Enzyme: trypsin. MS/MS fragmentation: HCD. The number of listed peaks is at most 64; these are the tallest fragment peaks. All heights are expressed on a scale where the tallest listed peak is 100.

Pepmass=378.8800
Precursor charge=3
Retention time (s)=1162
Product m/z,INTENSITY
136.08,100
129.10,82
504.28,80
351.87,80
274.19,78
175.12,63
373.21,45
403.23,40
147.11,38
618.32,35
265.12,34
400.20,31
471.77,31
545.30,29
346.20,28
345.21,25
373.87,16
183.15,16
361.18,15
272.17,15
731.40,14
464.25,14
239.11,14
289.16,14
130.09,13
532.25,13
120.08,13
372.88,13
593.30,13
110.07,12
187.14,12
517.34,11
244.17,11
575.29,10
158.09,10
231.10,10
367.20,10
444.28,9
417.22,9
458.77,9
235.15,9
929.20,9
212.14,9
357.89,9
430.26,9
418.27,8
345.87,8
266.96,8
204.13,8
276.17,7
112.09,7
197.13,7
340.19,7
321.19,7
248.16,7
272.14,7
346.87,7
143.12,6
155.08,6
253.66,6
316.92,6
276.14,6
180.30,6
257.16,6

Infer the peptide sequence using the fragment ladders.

The precursor has m/z 378.8800 and charge 3+, which gives a neutral mass of 1133.618 Da.

Reading from the C-terminal end, the y series starts at water plus a proton (19.018):
y1 175.12: +156.10 = R
y2 274.19: +99.07 = V
y3 403.23: +129.04 = E
y4 504.28: +101.05 = T
y5 618.32: +114.04 = N
y6 731.40: +113.08 = L/I
Final y -> MH+: 403.23 = a gap of unknown composition

Sequence with mass gaps: [403.23 Da]LNTEVR. L is written for L/I.

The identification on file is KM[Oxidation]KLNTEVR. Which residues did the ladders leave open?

403.23: KM[Oxidation]K, 403.225 by calculation
Total: 1133.623 Da calculated, 1133.618 Da from the precursor.

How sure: 90%
Fragment assignments:
112.09	imm(R-NH3)
158.09	y1-NH3+
175.12	y1+
212.14	b2-CH4SO+
257.16	y2-NH3+
274.19	y2+
276.14	b2+
372.88	precursor-H2O+++
373.21	precursor-NH3+++
403.23	y3+
430.26	y7++
504.28	y4+
618.32	y5+
731.40	y6+